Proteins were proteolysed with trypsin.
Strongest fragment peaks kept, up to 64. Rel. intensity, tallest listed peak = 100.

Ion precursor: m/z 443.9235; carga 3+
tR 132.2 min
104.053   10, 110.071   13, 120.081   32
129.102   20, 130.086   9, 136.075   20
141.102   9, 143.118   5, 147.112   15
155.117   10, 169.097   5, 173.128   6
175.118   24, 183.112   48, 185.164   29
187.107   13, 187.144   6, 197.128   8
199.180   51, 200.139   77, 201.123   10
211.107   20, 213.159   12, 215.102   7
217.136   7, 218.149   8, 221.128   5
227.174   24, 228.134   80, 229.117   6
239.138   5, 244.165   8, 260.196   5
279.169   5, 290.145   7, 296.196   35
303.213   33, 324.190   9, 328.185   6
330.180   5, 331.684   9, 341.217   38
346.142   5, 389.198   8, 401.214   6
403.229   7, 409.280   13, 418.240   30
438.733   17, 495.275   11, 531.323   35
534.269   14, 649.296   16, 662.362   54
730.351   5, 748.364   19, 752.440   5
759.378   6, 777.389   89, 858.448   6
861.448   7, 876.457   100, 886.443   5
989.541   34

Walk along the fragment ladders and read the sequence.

The 3+ precursor ion, m/z 443.9235, has neutral mass 1328.749 Da.

y series, C-terminal end first, starting from the mass of water plus a proton (19.018):
y1 147.112: +128.094 = K
y2 303.213: +156.101 = R
y3 418.240: +115.027 = D
y4 531.323: +113.083 = L/I
y5 662.362: +131.039 = M
y6 777.389: +115.027 = D
y7 876.457: +99.068 = V
y8 989.541: +113.084 = L/I
From: last y ion; to: whole peptide (MH+); difference: 340.21 = an unassigned stretch

b-ion series, N-terminus onward, starting at 1.007 (a proton):
b2 228.134: +227.127 = a gap that may be A + R, or L/I + N, or Q + V (this step gives no order)
b3 341.217: +113.083 = L/I

These singly charged ions give only part of the sequence: (227.127 Da)LLVDMLDRK. L is written for L/I.

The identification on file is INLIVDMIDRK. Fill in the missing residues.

The gap of 227.127 is IN, calculated 227.127.
Whole peptide: calculated 1328.749 Da, measured 1328.749.

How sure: 0.99
Matched peaks: 104.053 is imm M; 129.102 is y1-H2O; 130.086 is y1-NH3; 147.112 is y1; 185.164 is int. IV-CO; 187.107 is int. VD-CO; 199.180 is int. LI-CO; 200.139 is a2; 201.123 is int. ID-CO; 211.107 is b2-NH3; 213.159 is int. IV; 215.102 is int. VD; 227.174 is int. LI; 228.134 is b2; 229.117 is int. ID; 303.213 is y2; 324.190 is b3-NH3; 328.185 is int. IVD; 331.684 is y5 2+; 341.217 is b3; 346.142 is int. VDM; 389.198 is y6 2+; 401.214 is y3-NH3; 418.240 is y3; 438.733 is y7 2+; 495.275 is y8 2+; 531.323 is y4; 662.362 is y5; 759.378 is y6-H2O; 777.389 is y6; 858.448 is y7-H2O; 876.457 is y7; 989.541 is y8